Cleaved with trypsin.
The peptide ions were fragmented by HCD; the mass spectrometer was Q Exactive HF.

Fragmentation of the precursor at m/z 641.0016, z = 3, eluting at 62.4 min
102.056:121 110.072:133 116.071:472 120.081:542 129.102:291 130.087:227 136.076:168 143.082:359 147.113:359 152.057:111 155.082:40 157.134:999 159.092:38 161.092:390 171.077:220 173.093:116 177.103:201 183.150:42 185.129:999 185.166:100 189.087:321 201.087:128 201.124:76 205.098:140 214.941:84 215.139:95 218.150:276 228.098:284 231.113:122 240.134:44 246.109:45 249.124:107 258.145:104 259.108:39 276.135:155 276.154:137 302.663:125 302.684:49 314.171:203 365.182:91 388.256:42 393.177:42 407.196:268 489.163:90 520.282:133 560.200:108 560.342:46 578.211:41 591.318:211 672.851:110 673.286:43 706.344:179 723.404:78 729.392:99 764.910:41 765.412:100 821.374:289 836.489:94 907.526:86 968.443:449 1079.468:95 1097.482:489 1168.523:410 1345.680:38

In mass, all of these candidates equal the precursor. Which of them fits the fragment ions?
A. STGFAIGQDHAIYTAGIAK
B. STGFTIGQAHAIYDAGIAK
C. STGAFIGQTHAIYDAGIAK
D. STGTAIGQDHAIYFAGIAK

Choice A, STGFAIGQDHAIYTAGIAK. Matched b and y fragment ions: 13 for A, 7 for B, 7 for C and 6 for D.

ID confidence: confident
Assigned peaks:
mz,ion
110.07,immonium H
120.08,immonium F
129.10,y1-H2O
130.09,y1-NH3
136.08,immonium Y
147.11,y1
161.09,a2
171.08,b2-H2O
189.09,b2
201.12,y2-NH3
218.15,y2
228.10,b3-H2O
246.11,b3
276.14,internal GFA
365.18,a4
388.26,y4
393.18,b4
560.34,y6
672.85,y13²⁺
723.40,y7
729.39,y14²⁺
764.91,y15²⁺
836.49,y8
907.53,y9
Looks chimeric with: IAEFDDALMEK (2+, m/z 641.31): b2 185.13, y2 276.15, b3 314.17, y3 407.20, y4 520.28, y5 591.32, y6 706.34, y7 821.37, y8 968.44, y9 1097.48, y10 1168.52